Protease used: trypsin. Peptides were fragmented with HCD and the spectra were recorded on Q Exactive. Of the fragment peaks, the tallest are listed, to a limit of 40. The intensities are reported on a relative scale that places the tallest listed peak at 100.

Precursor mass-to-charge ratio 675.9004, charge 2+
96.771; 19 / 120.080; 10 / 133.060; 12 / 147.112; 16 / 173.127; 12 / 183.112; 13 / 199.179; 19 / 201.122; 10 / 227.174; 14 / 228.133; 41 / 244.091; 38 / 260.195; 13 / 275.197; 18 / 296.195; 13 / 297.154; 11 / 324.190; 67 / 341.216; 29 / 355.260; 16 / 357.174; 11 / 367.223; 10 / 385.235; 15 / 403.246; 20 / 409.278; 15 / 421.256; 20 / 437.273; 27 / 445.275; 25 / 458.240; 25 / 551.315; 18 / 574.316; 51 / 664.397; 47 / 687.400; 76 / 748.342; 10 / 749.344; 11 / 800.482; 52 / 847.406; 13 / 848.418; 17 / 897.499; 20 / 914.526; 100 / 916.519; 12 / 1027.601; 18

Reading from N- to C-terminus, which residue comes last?
K, lysine.

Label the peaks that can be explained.
| m/z | ion |
|---|---|
| 147.112 | y1 |
| 260.195 | y2 |
| 445.275 | y4 |
| 574.316 | y5 |
| 687.400 | y6 |
| 800.482 | y7 |
| 914.526 | y8 |
| 1027.601 | y9 |
| 324.190 | b3 |
| 437.273 | b4 |
| 551.315 | b5 |
| 664.397 | b6 |
| 897.499 | y8-NH3 |
| 183.112 | a2 |
| 296.195 | a3 |
| 409.278 | a4 |
| 199.179 | int(LL-CO) |
| 227.174 | int(LL) |
| 228.133 | int(LN) |
| 244.091 | int(EN) |
| 341.216 | int(LLN) |
| 357.174 | int(LEN) |

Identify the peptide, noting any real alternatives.
[Gln->pyro-Glu]-QVLLNLLENALK [very strong, 99%]

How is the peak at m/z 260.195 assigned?
The signal at m/z 260.195 is annotated y2: the last 2 residues (LK), charge 1+.